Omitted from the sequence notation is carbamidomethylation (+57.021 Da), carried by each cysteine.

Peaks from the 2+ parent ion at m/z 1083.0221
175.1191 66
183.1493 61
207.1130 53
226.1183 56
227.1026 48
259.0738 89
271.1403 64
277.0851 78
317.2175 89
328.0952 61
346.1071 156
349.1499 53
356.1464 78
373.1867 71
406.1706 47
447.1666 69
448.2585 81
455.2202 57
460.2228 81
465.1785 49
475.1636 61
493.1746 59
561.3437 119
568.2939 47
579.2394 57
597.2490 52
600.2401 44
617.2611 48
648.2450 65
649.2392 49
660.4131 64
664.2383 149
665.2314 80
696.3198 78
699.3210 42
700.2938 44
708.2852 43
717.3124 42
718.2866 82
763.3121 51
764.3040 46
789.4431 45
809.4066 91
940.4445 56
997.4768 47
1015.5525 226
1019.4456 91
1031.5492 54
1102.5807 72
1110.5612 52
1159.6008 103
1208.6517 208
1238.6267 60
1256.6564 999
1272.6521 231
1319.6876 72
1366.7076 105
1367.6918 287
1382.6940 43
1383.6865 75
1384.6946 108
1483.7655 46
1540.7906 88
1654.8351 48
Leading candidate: EM(+15.99)SFNGVQPGSPEEVLMGLK
Match confidence: very strong, 99%
Modified residues: oxidation on M2
Precursor mass error: +5.4 ppm
Explained intensity: 62%
Bonds covered: 14 of 19
From protein: Transglutaminase-like domain-containing protein (DPMN_165243, A0A9D4EVQ6)
Observed mass: 2164.030 Da
Stretches of unproven order: E1-M2, S3-F4, P12-E13, G18-K20
Labelled peaks:
  1256.66 y12
  1367.69 y13-NH3
  1015.55 y9
  346.11 b3-H2O
  664.24 b6-H2O
  561.34 y5
  1384.69 y13
  1366.71 y13-H2O
  1159.60 y11
  259.07 b2-H2O
  317.22 y3
  1540.79 y15
  448.26 y4
  665.23 b6-NH3
  277.09 b2
  356.15 int(PEE)
  1102.58 y10
  271.14 int(NGV)
  660.41 y6
  1238.63 y12-H2O
  493.17 b4-H2O
  226.12 int(QP)
  349.15 int(SFN)
  597.25 int(PGSPEE)
  763.31 b7-H2O
  227.10 int(PE)
  1654.84 y16
  568.29 int(PEEVL)
  406.17 int(SFNG)
  764.30 b7-NH3
  1483.77 y14
  789.44 y7

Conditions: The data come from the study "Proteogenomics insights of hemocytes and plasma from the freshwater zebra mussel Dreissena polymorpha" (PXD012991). Origin (species): Dreissena polymorpha. Cleavage enzyme: trypsin. Measured on Q Exactive.